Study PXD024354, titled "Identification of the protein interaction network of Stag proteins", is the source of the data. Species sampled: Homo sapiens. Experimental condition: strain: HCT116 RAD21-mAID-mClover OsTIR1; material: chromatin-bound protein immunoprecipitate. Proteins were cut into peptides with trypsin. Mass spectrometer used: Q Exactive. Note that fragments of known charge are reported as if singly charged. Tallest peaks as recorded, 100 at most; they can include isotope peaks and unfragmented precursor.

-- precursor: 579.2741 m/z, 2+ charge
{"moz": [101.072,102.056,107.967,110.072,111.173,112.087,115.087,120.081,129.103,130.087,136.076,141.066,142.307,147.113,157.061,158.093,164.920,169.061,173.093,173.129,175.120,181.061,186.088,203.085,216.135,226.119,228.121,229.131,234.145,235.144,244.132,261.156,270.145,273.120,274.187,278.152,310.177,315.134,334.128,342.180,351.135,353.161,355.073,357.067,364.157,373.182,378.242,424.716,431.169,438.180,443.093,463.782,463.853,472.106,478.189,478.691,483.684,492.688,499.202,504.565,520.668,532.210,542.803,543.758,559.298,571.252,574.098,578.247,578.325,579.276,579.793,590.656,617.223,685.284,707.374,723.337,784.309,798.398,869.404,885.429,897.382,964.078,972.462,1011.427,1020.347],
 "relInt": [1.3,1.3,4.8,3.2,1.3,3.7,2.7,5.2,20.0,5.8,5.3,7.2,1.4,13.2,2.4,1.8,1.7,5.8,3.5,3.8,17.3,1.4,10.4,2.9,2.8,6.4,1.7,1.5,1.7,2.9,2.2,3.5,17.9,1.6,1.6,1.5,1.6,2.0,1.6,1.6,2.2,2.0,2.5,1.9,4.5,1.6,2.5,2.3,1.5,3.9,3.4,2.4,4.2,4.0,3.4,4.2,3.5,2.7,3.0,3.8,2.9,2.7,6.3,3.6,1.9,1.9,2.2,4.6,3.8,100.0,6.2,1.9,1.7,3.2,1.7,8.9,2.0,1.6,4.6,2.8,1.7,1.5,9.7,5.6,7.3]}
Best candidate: ANSSATETINK, carrying a sodium ion in place of a proton (+21.982 Da) at an undetermined site
ID confidence: fairly high, 90%
Alternative assignments: nothing close
Source protein: Desmoplakin (DSP, P15924)
Ion assignments: y1 (147.113) | y2 (261.156) | y7 (798.398) | y8 (885.429) | y9 (972.462) | y10^2 (543.758) | b2 (186.088) | b3 (273.120) | b8 (784.309) | b10 (1011.427) | y1-H2O (129.103) | y1-NH3 (130.087) | y2-NH3 (244.132) | b2-NH3 (169.061) | a2 (158.093) | precursor^2 (579.276)